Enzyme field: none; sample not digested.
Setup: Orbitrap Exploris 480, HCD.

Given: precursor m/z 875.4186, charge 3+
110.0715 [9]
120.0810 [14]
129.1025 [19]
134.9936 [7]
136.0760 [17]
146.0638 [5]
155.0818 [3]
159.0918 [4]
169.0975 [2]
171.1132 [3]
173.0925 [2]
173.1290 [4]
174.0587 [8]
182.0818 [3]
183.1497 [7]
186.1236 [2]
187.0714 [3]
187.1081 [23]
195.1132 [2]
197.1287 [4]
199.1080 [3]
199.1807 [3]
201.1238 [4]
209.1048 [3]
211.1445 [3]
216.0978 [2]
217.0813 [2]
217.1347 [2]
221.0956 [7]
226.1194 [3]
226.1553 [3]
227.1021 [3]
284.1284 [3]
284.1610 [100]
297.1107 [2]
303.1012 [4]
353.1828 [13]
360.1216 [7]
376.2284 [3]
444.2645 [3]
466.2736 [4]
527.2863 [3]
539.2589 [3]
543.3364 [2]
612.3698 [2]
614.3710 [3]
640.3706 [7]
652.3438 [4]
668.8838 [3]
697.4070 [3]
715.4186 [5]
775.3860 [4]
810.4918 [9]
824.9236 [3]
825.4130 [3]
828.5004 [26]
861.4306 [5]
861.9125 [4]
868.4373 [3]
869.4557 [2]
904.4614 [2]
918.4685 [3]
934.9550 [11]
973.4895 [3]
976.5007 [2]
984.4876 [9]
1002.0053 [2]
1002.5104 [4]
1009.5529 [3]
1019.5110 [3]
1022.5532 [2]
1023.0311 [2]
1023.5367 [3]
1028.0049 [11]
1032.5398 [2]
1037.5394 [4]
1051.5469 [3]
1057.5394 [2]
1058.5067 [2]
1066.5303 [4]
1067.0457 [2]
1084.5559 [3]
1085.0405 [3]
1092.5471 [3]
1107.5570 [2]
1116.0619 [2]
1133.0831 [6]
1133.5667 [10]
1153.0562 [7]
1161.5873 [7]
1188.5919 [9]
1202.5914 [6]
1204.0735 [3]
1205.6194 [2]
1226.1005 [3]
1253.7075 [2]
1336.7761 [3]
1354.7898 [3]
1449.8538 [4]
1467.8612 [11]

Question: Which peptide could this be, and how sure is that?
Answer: (ac)-MEGPLSVFGDRSTGETIRSQNVMA (99%)

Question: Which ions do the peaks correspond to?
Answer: 120.0810 [imm. F], 1028.0049 [y19(2+)], 934.9550 [y17(2+)], 984.4876 [y18(2+)], 174.0587 [b1], 221.0956 [y2], 1153.0562 [b21(2+)], 1161.5873 [y22(2+)], 360.1216 [b3], 1202.5914 [b22(2+)], 1133.0831 [y21(2+)], 146.0638 [a1], 861.4306 [y16(2+)], 303.1012 [b2], 775.3860 [y14(2+)], 1002.5104 [y9-NH3], 1226.1005 [y23(2+)], 1019.5110 [y9], 918.4685 [y8], 1084.5559 [y20(2+)]

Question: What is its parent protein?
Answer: T-complex protein 1 subunit alpha (TCP1, P17987, Homo sapiens), residues 1 to 24.